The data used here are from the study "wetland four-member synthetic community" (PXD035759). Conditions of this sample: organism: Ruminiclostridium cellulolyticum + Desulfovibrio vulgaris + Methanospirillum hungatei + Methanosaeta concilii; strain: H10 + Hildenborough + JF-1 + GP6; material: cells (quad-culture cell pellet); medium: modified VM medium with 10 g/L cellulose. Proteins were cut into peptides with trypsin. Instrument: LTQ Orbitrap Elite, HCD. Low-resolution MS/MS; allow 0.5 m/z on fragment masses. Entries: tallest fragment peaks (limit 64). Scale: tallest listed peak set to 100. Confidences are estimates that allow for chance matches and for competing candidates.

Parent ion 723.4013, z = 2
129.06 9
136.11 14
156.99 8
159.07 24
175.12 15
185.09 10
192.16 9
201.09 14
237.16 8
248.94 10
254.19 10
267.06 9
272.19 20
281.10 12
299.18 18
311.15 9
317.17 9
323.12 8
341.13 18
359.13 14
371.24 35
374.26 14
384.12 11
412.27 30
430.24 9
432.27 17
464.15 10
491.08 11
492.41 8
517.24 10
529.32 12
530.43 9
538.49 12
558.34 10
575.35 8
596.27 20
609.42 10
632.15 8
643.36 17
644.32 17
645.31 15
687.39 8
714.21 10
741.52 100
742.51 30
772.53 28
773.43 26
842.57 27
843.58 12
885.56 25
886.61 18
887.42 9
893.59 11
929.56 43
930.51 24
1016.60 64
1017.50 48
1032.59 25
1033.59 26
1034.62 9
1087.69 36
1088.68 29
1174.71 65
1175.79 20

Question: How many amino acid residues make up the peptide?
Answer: Length: 15 residues.

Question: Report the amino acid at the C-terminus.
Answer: Arginine (R).

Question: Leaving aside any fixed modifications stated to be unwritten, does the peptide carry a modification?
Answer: No modification to report.

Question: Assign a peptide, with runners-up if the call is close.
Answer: SALSASSTPVIGTVR
Est. probability: 0.99

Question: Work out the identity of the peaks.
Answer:
ion	m/z
y1-H2O	156.99
b2	159.07
y1	175.12
b3-H2O	254.19
b3	272.19
b4-H2O	341.13
b4	359.13
y7²⁺	371.24
b5-H2O	412.27
b5	430.24
y4	432.27
b6	517.24
b8-H2O	687.39
y7	741.52
y7 iso1	742.51
y8	842.57
y8 iso1	843.58
y9	929.56
y9 iso1	930.51
y10	1016.60
y10 iso1	1017.50
y11	1087.69
y11 iso1	1088.68
y12	1174.71
y12 iso1	1175.79

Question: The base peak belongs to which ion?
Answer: Ion y7 is the peak at m/z 741.52: the last 7 residues (PVIGTVR), charge 1+.

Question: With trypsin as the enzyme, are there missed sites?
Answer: No missed cleavages.

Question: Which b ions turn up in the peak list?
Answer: b2, b3, b4, b5 and b6.